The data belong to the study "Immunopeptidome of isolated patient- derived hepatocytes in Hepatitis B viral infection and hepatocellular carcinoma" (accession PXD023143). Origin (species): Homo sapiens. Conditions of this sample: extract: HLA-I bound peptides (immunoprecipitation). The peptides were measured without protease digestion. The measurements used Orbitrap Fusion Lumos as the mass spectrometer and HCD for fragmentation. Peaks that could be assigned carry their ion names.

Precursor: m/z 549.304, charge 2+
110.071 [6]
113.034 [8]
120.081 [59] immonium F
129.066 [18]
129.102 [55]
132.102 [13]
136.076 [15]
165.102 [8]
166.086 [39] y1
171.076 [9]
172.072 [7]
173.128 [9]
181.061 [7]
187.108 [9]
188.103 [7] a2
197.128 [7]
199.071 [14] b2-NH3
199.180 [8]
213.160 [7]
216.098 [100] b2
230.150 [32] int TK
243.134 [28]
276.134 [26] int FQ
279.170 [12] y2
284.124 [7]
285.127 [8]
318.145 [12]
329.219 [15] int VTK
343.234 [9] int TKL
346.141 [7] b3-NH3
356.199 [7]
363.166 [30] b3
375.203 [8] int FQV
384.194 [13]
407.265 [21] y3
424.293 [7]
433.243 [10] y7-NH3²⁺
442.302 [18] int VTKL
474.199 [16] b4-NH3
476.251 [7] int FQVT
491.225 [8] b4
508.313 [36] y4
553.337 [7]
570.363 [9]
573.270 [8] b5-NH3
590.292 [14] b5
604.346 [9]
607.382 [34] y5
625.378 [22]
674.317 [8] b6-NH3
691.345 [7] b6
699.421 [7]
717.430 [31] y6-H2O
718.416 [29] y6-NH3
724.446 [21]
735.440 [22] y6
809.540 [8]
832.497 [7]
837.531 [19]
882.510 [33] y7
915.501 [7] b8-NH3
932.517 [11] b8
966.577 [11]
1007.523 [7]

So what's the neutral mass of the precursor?
1096.593 Da, where the mass equals 2 times (m/z − 1.00728).

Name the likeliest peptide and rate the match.
#1 TNFQVTKLF [99%]